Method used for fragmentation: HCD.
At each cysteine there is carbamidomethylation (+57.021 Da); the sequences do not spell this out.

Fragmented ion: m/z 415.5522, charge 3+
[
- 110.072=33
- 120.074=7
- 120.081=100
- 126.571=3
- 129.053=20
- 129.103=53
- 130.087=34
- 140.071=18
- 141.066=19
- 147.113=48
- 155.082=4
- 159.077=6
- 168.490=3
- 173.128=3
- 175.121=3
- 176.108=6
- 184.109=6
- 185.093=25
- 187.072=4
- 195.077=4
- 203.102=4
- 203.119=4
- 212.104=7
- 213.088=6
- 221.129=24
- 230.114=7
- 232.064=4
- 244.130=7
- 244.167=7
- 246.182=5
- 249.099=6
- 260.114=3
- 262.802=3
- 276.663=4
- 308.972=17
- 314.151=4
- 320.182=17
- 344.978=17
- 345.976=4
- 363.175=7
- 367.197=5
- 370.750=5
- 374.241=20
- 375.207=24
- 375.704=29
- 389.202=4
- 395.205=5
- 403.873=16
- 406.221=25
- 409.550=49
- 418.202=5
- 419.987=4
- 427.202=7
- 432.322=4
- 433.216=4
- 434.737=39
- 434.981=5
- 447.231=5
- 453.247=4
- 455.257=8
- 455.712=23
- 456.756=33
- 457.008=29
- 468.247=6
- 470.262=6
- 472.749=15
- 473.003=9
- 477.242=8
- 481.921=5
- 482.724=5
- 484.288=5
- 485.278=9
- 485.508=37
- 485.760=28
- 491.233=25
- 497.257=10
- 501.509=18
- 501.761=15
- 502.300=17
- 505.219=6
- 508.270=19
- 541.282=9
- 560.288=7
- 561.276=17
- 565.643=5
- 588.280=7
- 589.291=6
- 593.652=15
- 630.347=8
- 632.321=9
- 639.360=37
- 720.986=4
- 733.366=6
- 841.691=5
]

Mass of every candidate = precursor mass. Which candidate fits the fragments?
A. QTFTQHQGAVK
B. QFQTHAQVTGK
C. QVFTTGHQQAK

A
Matched b and y ions by option: 9 for A, 1 for B and 2 for C.

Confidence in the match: high, 99%
Assignments:
y1+ 147.113
y2+ 246.182
y4+ 374.241
y5+ 502.300
y6+ 639.360
y6++ 320.182
y8++ 434.737
y9++ 508.270
b2+ 230.114
y1-H2O+ 129.103
y1-NH3+ 130.087
y5-NH3+ 485.278
b2-H2O+ 212.104
b2-NH3+ 213.088
b5-H2O+ 588.280
b6-H2O++ 363.175
b7-H2O++ 427.202
b8-H2O++ 455.712
b9-H2O++ 491.233
parent-H2O+++ 409.550
immonium H 110.072
immonium F 120.081